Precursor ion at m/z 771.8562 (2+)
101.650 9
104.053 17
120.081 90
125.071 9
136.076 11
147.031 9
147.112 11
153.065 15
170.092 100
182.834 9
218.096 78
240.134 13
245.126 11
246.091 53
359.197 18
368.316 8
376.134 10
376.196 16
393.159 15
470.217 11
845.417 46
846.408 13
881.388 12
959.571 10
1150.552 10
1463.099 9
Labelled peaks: 147.112 is y1+ +K, 359.197 is y3+ +PD, 845.417 is y7+, 1150.552 is y10+ +GTF, 246.091 is b2+ +NM, 393.159 is b3+ +F, 376.134 is b3-NH3+, 218.096 is a2+, 245.126 is int(FP), 104.053 is imm M, 120.081 is imm F
Putative peptide: NMFGTFPFNQPDK
ID confidence: highly likely
PTMs: none
Calculated monoisotopic mass: 1541.6973 Da
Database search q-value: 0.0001
Observed mass: 1541.698 Da
Order not fixed by the main ion series: N1-M2, G4-F6, P7-Q10, P11-D12

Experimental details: The sample originates from Cupriavidus necator H16. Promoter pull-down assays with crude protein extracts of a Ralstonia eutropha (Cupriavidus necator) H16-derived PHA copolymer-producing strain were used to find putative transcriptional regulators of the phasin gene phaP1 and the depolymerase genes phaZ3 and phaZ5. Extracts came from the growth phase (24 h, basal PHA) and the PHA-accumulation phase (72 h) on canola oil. Recorded for this sample: strain: Re2058/pCB113 (derived from H16); material: promoter pull-down eluate from crude protein extract; medium: mineral salts medium with canola oil and urea; treatment: promoter DNA pull-down. The digesting enzyme was trypsin. Instrument used: Q Exactive HF. Where isotope peaks gave a fragment's charge, it was converted to its singly charged m/z.